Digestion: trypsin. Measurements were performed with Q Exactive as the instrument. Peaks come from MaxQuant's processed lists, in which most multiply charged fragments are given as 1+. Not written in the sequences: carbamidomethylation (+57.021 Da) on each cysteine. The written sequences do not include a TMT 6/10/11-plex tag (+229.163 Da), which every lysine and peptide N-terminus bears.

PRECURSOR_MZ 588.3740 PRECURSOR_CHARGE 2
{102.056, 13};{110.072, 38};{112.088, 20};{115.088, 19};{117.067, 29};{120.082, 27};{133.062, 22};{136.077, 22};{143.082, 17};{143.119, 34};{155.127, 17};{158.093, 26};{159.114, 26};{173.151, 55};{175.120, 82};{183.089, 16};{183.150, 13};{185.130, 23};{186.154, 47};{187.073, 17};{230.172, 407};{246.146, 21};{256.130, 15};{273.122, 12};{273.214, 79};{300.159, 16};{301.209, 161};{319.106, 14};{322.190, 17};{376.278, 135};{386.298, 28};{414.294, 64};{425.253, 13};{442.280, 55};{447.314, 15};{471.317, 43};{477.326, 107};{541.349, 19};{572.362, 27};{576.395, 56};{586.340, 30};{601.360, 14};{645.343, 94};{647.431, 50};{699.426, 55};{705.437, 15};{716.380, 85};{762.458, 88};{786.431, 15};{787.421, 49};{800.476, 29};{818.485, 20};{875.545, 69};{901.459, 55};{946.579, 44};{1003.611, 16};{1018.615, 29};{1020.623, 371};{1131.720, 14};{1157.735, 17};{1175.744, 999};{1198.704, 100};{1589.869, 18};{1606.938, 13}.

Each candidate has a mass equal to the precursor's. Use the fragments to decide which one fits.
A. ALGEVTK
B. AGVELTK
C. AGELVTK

A

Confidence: 0.95
Marked peaks: 102.056 immonium E | 230.172 tag ion | 273.214 a1 | 300.159 internal LGE | 301.209 b1 | 376.278 y1 | 386.298 a2 | 414.294 b2 | 471.317 b3 | 477.326 y2 | 576.395 y3 | 699.426 b5 | 705.437 y4 | 762.458 y5 | 800.476 b6 | 875.545 y6 | 1175.744 precursor